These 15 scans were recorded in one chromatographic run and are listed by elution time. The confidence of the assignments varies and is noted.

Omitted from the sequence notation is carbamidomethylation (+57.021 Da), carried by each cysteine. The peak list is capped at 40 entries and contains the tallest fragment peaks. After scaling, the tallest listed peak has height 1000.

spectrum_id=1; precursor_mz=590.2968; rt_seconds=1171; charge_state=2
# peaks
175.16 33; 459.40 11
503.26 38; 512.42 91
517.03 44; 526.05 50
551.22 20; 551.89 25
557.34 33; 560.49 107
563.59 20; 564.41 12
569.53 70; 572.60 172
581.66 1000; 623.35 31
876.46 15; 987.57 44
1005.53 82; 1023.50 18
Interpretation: EGVRDRYER (prob. 0.85) or another sequence or form (prob. 0.15)
Monoisotopic mass: 1178.5792 Da | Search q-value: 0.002 | Observed mass: 1178.579 Da
Fragment ions: precursor-H2O²⁺ = 581.66; b8 = 1005.53; y8²⁺ = 526.05; b8-H2O = 987.57; y8-H2O²⁺ = 517.03; b8²⁺ = 503.26; y1 = 175.16; b5 = 557.34; y4 = 623.35

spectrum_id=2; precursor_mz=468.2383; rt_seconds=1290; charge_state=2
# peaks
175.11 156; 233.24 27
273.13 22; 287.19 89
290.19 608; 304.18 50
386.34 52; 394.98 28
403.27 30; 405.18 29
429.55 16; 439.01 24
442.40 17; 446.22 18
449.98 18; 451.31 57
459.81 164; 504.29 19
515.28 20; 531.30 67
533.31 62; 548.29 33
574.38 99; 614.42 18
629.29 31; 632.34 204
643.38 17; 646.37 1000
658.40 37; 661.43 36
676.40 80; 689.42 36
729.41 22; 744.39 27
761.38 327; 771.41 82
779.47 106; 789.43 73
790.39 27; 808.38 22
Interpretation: FRVQDDR (prob. 0.90)
Monoisotopic mass: 934.4621 Da | Observed mass: 934.462 Da
Fragment ions: b5 = 646.37; y2 = 290.19; b6 = 761.38; y5 = 632.34; y1 = 175.11; b2-NH3 = 287.19; y6-NH3 = 771.41; b4 = 531.30; y4 = 533.31; b2 = 304.18; b5-NH3 = 629.29; b3 = 403.27; y3 = 405.18; b6-NH3 = 744.39; y2-NH3 = 273.13; y4-H2O = 515.28

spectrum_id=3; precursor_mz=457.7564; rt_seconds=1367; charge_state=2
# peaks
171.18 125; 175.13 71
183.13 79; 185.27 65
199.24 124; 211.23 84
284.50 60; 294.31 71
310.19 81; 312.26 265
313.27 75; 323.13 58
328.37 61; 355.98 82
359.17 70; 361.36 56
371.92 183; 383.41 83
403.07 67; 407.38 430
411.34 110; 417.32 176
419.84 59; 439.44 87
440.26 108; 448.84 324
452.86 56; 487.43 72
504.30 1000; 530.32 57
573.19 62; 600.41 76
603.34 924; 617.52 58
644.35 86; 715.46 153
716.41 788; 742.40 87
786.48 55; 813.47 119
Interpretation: unidentified
Observed mass: 913.498 Da

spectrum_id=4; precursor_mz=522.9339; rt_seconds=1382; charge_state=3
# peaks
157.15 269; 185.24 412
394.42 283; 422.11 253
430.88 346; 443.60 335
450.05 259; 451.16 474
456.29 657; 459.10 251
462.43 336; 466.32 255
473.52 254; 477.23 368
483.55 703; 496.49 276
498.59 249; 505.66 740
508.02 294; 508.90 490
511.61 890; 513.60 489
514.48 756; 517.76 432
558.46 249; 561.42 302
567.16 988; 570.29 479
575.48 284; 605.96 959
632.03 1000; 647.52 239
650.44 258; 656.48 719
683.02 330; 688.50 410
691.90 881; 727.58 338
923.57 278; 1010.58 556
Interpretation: none found
Observed mass: 1565.780 Da

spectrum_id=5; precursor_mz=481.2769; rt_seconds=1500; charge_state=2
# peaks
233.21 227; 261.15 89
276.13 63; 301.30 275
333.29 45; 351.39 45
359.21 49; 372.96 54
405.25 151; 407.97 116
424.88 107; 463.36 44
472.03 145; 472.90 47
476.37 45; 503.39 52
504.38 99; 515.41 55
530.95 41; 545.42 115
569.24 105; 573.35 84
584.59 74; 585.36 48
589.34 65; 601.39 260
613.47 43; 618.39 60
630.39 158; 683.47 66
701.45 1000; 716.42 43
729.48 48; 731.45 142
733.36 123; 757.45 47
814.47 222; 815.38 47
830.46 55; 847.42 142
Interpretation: no confident match
Observed mass: 960.539 Da

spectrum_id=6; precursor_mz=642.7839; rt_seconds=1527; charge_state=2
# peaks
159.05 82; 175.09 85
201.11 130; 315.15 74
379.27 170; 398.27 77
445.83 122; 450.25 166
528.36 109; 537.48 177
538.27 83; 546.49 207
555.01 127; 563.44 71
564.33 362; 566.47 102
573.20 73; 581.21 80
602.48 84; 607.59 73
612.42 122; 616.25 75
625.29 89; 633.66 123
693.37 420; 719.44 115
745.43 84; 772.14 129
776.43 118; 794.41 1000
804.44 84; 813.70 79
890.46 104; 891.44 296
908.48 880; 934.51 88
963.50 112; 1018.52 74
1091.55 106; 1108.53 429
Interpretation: no peptide assigned
Observed mass: 1283.553 Da

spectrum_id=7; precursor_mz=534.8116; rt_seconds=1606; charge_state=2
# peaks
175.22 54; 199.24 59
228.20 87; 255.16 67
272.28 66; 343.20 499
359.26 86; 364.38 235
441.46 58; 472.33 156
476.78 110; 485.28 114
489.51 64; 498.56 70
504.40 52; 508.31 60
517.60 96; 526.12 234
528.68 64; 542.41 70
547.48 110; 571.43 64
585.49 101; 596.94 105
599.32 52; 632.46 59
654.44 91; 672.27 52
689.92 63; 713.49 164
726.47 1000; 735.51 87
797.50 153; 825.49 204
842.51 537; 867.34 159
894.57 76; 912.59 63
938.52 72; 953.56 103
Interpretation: LLDRLDAPR (prob. 0.90)
Monoisotopic mass: 1067.6087 Da | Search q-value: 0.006 | Observed mass: 1067.609 Da
Fragment ions: b6 = 726.47; y7 = 842.51; y3 = 343.20; y6²⁺ = 364.38; precursor-H2O²⁺ = 526.12; y7-NH3 = 825.49; b7 = 797.50; b8 = 894.57; y8-NH3 = 938.52; y2-NH3 = 255.16; y2 = 272.28; y5 = 571.43; a2 = 199.24; y1 = 175.22

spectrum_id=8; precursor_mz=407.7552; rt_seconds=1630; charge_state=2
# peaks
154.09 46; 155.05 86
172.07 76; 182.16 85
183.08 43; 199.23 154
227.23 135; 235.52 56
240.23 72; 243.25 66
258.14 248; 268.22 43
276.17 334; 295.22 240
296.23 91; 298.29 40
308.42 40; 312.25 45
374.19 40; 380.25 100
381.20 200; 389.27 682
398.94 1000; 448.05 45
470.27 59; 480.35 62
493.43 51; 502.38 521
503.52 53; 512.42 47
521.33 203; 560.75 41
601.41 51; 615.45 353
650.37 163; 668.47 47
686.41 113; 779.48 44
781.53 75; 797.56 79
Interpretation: QALIIEK (prob. 0.98)
Monoisotopic mass: 813.4960 Da | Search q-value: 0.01 | Observed mass: 813.496 Da
Fragment ions: precursor-H2O²⁺ = 398.94; y3 = 389.27; y4 = 502.38; y5 = 615.45; y2 = 276.17; y2-H2O = 258.14; b3-H2O = 295.22; b5-H2O = 521.33; b6-H2O = 650.37; y6 = 686.41; b2-H2O = 182.16; a2 = 172.07; y4 isotope = 503.52; y5²⁺ = 308.42

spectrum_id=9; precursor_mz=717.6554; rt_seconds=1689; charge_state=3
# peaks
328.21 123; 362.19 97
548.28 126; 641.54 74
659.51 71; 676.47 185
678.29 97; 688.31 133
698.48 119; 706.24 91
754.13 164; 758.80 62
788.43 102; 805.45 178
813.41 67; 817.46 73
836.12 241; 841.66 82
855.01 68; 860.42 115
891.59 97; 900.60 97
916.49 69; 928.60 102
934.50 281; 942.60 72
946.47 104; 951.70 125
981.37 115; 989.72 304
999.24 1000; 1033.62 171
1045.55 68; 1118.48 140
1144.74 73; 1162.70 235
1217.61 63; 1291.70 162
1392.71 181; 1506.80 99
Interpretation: unknown
Observed mass: 2149.944 Da

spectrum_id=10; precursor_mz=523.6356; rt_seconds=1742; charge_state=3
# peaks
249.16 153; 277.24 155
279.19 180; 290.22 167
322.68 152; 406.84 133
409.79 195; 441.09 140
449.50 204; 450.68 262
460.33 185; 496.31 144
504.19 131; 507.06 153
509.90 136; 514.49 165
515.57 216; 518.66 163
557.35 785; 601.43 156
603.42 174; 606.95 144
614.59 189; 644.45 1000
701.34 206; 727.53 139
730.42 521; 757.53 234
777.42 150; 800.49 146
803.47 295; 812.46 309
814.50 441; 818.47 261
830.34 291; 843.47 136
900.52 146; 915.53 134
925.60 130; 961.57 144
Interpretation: HKLTQFGISPTAIR (prob. 0.90)
Monoisotopic mass: 1567.8835 Da | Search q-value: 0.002 | Observed mass: 1567.885 Da
Fragment ions: y6 = 644.45; y5 = 557.35; y8 = 814.50; b7 = 812.46; y7 = 757.53; y4 = 460.33; y5²⁺ = 279.19; b9²⁺ = 507.06; b2-NH3 = 249.16; y6²⁺ = 322.68; y9 = 961.57; b7²⁺ = 406.84; b8 = 925.60

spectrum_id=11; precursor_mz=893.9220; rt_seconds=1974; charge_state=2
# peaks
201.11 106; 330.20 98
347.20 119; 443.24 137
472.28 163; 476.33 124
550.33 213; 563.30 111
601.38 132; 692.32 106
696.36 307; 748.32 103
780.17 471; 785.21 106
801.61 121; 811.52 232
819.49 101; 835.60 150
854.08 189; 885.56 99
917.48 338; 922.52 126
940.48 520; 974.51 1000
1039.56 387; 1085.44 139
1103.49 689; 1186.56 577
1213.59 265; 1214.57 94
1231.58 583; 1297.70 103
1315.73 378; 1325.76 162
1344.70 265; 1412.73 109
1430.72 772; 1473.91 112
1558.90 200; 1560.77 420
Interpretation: unidentified
Observed mass: 1785.829 Da

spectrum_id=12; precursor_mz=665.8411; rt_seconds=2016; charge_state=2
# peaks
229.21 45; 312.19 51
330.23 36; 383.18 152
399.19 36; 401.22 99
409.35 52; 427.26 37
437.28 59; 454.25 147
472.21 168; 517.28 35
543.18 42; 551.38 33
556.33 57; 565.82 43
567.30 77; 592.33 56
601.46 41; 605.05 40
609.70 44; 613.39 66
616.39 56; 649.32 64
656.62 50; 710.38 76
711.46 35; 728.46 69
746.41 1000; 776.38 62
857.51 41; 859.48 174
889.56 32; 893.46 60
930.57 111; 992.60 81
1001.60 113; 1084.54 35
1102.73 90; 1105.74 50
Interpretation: no reliable match
Observed mass: 1329.668 Da

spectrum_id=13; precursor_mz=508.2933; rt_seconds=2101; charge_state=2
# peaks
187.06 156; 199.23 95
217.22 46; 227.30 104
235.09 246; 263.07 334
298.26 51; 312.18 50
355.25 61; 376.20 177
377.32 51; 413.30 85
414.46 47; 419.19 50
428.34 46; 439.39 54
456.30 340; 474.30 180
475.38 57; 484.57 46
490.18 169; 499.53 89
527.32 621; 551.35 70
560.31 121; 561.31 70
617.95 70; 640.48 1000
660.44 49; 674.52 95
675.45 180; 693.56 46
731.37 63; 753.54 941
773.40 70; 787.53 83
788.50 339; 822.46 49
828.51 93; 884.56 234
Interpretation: MMILAPAIR (prob. 0.95)
Monoisotopic mass: 1014.5718 Da | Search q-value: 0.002 | Observed mass: 1014.572 Da
Fragment ions: y6 = 640.48; y7 = 753.54; y5 = 527.32; y4 = 456.30; b2 = 263.07; a2 = 235.09; y8 = 884.56; b3 = 376.20; b5 = 560.31; precursor-H2O²⁺ = 499.53; y4-NH3 = 439.39

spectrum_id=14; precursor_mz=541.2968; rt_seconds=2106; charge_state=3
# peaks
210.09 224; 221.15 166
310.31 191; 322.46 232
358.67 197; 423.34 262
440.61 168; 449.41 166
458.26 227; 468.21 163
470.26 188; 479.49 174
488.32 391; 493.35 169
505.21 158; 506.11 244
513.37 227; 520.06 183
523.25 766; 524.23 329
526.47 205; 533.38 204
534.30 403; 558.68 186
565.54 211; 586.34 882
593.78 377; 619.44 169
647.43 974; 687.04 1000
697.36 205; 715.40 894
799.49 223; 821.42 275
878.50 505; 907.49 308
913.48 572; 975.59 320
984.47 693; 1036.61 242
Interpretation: LLIHGIPYEYTFR (prob. 0.98)
Monoisotopic mass: 1620.8664 Da | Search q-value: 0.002 | Observed mass: 1620.869 Da
Fragment ions: b6 = 647.43; y5 = 715.40; y4 = 586.34; y6 = 878.50; b5 = 534.30; y7²⁺ = 488.32; y7 = 975.59; b8 = 907.49; y3 = 423.34; b9 = 1036.61; y2 or b3-H2O = 322.46; y5-H2O = 697.36; y7-H2O²⁺ = 479.49; a4 = 449.41

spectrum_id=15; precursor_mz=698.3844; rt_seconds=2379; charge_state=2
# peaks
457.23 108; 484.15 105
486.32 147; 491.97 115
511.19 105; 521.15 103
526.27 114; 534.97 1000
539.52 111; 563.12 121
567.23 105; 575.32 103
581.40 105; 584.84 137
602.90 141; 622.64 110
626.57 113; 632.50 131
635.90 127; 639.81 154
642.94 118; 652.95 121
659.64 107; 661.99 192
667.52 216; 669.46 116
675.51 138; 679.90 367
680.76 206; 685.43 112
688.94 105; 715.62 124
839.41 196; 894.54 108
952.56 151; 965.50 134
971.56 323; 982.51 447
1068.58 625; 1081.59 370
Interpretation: no reliable match
Observed mass: 1394.754 Da

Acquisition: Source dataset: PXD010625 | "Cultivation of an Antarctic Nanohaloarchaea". Sample details: run type: fraction series; organism: Candidatus Nanohaloarchaeum antarcticus with Halorubrum lacusprofundi (enrichment co-culture); material: cells (whole cell protein extract); extract: SDS-PAGE gel slice, in-gel trypsin digest; fraction: gel slice 95-175 kDa. Protease used: trypsin. Instrument of acquisition: Orbitrap Fusion Lumos. Fragment m/z values are accurate only to about 0.5.